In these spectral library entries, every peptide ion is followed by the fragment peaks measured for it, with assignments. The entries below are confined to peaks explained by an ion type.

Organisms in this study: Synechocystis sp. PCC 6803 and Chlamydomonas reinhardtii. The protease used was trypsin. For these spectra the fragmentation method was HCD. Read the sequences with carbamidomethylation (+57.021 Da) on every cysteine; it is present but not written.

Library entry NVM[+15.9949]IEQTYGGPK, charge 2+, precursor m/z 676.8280
186.123 100 a2
214.118 31 b2
244.165 17 y2
301.186 19 y3
358.207 23 y4
361.154 33 b3
521.273 14 y5
622.316 21 y6
733.351 18 y7-17
750.375 27 y7
861.411 16 y8-18
879.418 82 y8
992.500 45 y9
1075.534 60 y10-64
1139.536 36 y10
Reliability: 99%

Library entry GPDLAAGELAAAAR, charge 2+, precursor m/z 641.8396
127.087 11 a2
155.081 12 b2
175.119 10 y1
213.087 19 internal PD
270.108 65 b3
388.226 11 y4
454.227 10 b5
459.268 16 y5
758.416 62 y8
829.450 100 y9
900.485 83 y10
Reliability: 99%

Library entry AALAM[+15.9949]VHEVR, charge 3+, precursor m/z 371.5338
143.081 40 b2
175.119 46 y1
274.186 65 y2
286.479 28 y7^3
397.218 60 y7-64^2
403.228 38 y3
429.218 43 y7^2
540.288 65 y4
639.357 100 y5
793.430 34 y7-64
Reliability: 99%